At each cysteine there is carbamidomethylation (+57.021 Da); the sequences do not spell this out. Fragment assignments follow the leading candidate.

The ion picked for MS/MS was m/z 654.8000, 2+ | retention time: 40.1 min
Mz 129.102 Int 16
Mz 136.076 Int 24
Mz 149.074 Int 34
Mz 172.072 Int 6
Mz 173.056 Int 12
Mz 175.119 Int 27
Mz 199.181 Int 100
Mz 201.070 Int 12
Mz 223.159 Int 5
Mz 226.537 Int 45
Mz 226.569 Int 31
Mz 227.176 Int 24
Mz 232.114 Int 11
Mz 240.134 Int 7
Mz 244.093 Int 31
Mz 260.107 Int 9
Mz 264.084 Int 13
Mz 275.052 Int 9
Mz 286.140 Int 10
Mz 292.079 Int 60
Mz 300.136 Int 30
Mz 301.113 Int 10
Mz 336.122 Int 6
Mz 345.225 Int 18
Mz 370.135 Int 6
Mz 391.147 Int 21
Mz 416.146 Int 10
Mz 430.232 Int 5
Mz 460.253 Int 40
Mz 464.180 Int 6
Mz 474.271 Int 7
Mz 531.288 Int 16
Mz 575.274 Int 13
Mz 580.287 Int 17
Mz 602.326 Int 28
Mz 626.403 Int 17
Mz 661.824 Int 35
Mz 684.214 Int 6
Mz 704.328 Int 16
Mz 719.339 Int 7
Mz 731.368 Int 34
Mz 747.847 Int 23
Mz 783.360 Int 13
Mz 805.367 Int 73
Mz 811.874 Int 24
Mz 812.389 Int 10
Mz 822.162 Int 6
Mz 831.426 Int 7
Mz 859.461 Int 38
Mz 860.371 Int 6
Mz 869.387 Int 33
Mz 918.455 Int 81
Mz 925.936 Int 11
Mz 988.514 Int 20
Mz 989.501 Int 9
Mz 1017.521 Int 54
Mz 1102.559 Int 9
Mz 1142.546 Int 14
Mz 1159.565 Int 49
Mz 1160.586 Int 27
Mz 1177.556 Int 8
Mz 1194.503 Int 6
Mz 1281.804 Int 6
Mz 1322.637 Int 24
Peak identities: 175.12 (y1+ +R), 460.25 (y4+ +GVE), 575.27 (y5+ +D), 704.33 (y6+ +E), 805.37 (y7+ +T), 918.46 (y8+ +I), 1017.52 (y9+ +V), 1177.56 (y10+ +C), 292.08 (b2+ +MC), 391.15 (b3+ +V), 264.08 (a2+), 286.14 (internal GVE)
Leading candidate: MCVITEDGVER, probability 99%
Modifications: only the fixed ones | Calculated monoisotopic mass: 1307.5850 Da | Matched intensity: 30%
Likely interfering peptide: LLDGAGDYGNEKEAGEGLR [z=3] - 227.18 (b2+), 345.23 (y3+), 474.27 (y4+), 531.29 (y5+), 602.33 (y6+), 731.37 (y7+), 859.46 (y8+), 988.51 (y9+), 1159.57 (y11+), 1322.64 (y12+)

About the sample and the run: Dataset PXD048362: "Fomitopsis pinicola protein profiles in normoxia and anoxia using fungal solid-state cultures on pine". The analysed material came from Fomitopsis pinicola. Peptides were produced with trypsin as the protease. The data come from Orbitrap Exploris 480.